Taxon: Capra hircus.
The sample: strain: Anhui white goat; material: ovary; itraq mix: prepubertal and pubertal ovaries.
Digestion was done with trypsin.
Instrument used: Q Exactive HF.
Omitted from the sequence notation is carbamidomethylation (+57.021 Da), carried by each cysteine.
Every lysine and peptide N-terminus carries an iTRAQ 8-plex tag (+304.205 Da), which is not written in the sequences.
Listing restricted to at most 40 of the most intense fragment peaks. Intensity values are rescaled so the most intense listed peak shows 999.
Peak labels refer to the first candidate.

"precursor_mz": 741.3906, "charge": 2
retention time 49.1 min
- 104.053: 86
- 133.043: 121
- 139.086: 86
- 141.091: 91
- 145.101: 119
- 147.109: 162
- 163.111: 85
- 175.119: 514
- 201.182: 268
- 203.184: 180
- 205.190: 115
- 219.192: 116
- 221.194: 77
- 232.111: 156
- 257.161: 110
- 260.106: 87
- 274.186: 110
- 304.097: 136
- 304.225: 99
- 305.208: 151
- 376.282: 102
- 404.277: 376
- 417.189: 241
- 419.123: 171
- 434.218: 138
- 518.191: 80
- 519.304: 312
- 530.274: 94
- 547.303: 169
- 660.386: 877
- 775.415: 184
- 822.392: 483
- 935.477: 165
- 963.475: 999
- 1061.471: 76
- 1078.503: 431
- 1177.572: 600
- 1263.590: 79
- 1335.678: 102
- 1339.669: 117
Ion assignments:
963.475  y8
660.386  y5
175.119  y1
822.392  b5
1078.503  y9
404.277  b1
519.304  b2
417.189  y3-NH3
775.415  y6
419.123  internal-DGMD
547.303  y4
935.477  b6
232.111  internal-CV-CO
434.218  y3
304.097  internal-DGM
133.043  Imm-C(cam)
257.161  y2-NH3
274.186  y2
376.282  a1
530.274  y4-NH3
260.106  internal-CV
104.053  Imm-M
1061.471  y9-NH3
Suggested sequence: VDGMDILCVR (confidence 0.99)
Elemental formula: C55[13C]7H108N17[15N]O19S2; Calculated monoisotopic mass: 1480.7685 Da; Error: -1.2 ppm; Neutral mass: 1480.767 Da